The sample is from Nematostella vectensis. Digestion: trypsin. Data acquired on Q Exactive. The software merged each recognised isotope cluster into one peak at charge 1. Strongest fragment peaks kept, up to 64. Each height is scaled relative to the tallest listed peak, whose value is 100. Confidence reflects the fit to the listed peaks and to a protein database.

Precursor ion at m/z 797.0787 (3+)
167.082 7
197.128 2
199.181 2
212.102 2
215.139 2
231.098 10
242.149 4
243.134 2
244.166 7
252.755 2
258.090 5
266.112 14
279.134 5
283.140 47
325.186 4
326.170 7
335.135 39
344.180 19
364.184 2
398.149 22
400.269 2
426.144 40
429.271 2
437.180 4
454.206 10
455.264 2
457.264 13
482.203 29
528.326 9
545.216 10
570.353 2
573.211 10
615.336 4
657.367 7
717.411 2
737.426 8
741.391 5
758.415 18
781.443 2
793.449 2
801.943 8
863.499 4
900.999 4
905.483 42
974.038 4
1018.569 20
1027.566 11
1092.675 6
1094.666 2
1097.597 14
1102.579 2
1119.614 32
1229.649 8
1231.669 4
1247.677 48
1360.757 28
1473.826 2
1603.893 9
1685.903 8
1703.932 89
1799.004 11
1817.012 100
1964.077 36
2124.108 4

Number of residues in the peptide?
It has 20 residues.

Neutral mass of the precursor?
Neutral mass: 2388.214 Da; formula: (m/z − 1.00728) × 3.

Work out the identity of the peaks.
- y2, 244.166
- y3, 400.269
- y4, 528.326
- y5, 657.367
- y6, 758.415
- y7, 905.483
- y8, 1018.569
- y9, 1119.614
- y10, 1247.677
- y11, 1360.757
- y12, 1473.826
- y12++, 737.426
- y13++, 801.943
- y14, 1703.932
- y15, 1817.012
- y16, 1964.077
- y17, 2124.108
- b3, 266.112
- b4, 426.144
- b5, 573.211
- y6-NH3, 741.391
- y9-NH3, 1102.579
- y10-H2O, 1229.649
- y10-H2O++, 615.336
- y14-H2O, 1685.903
- y15-H2O, 1799.004
- y16-NH3++, 974.038
- a4, 398.149
- a5, 545.216
- int LT-H2O, 197.128
- int LT, 215.139
- int TE, 231.098
- int IQ, 242.149
- int EL, 243.134
- int PC[+57.0215], 258.090
- int LTE-H2O, 326.170
- int LTE, 344.180
- int LTEL, 457.264

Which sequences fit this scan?
[-17.0265]-QGPC[+57.0215]FLTELIQTIFTEQRPK
How sure: almost certain, 99%

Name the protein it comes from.
Vitellogenin (NEMVEDRAFT_v1g205229, A7S177), residues 420 to 439.

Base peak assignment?
The annotation at m/z 1817.012 is y15, which stands for the last 15 residues (LTELIQTIFTEQRPK), charge 1+.